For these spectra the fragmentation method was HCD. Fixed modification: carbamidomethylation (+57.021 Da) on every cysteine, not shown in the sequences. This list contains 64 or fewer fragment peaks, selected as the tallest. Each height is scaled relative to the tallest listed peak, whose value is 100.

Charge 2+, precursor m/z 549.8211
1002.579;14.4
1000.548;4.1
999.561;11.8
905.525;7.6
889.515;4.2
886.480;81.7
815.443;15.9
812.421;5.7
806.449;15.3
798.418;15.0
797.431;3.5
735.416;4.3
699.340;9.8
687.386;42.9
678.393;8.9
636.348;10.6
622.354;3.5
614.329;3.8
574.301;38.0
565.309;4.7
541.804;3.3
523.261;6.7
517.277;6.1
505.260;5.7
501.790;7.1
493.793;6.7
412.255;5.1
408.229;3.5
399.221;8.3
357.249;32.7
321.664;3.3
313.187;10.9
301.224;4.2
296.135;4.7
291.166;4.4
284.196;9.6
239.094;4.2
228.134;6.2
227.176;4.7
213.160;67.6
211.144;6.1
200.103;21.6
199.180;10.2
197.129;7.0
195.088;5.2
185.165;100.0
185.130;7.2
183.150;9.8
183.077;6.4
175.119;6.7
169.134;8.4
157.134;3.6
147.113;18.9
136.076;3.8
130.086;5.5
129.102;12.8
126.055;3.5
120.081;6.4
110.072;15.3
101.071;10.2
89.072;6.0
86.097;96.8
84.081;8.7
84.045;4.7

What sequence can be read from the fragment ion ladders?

A neutral mass of 1097.628 Da follows from the precursor at m/z 549.8211 with charge 2+.

y series (read from the C-terminus; start 19.018, water plus a proton):
y1 147.113: +128.095 = K
y3 357.249: +210.136 = maybe L/I + P; order not shown
y4 517.277: +160.028 = C(+57.02)
y5 574.301: +57.024 = G
y6 687.386: +113.085 = L/I
y7 815.443: +128.057 = Q
y8 886.480: +71.037 = A
y9 999.561: +113.081 = L/I
Spacing between the final y ion and MH+: 99.07 = V

b-ion series, N-terminus onward, starting at 1.007 (a proton):
b2 213.160: +212.153 = maybe L/I + V; order not shown
b3 284.196: +71.036 = A
b4 412.255: +128.059 = Q

That gives VLAQLGC<gap 210.136>K; these steps do not settle the rest. Mass does not tell L from I, so L stands for either.

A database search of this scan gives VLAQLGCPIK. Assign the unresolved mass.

210.136: PI, 210.137 by calculation
Its calculated mass is 1097.627 Da, and the precursor gives 1097.628.

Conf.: 99%
Interpreted peaks:
- 84.045: immonium Q-NH3
- 84.081: immonium K-NH3
- 86.097: immonium L/I
- 101.071: immonium Q
- 129.102: y1-H2O
- 130.086: y1-NH3
- 147.113: y1
- 157.134: int LA-CO
- 183.150: int PI-CO
- 185.130: int LA
- 185.165: a2
- 200.103: int AQ
- 211.144: int PI
- 213.160: b2
- 284.196: b3
- 313.187: int LAQ
- 357.249: y3
- 408.229: y7++
- 412.255: b4
- 517.277: y4
- 574.301: y5
- 687.386: y6
- 798.418: y7-NH3
- 815.443: y7
- 886.480: y8
- 999.561: y9